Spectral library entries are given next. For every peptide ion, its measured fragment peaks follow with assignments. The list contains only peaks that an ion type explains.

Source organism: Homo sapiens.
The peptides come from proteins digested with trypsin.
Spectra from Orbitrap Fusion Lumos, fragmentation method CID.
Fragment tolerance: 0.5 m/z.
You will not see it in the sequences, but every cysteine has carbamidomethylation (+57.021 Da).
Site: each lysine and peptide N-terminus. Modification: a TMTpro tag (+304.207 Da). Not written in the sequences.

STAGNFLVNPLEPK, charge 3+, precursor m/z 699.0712
444.3 12 y5++
451.4 12 y1
498.4 9 b7++
501.4 6 y6++
547.7 22 b8++
548.5 100 y2
549.4 16 y2 13C
604.9 5 b9++
653.5 10 b10++
659.6 4 y3-H2O
677.6 10 y3
710.0 9 b11++
774.5 48 b12++
882.5 4 b6
887.6 12 y5
1001.7 7 y6
1094.8 26 b8
1095.7 9 b8 13C
1208.8 25 b9
1209.7 15 b9 13C
Reliability: 99%

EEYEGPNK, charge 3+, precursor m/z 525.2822
331.8 99 y3++
360.2 100 y4++
424.8 18 y5++
451.4 28 y1
452.3 5 y1 13C
456.7 9 b5++
519.5 70 p-H2O+++
563.3 11 b2
564.3 3 b2 13C
565.4 10 y2
566.3 4 y2 13C
662.4 10 y3
663.5 3 y3 13C
719.4 4 y4
726.4 21 b3
727.3 8 b3 13C
855.5 54 b4
856.5 22 b4 13C
894.5 6 b5-H2O
895.4 3 b5-H2O 13C
912.5 49 b5
913.5 16 b5 13C
Reliability: 99%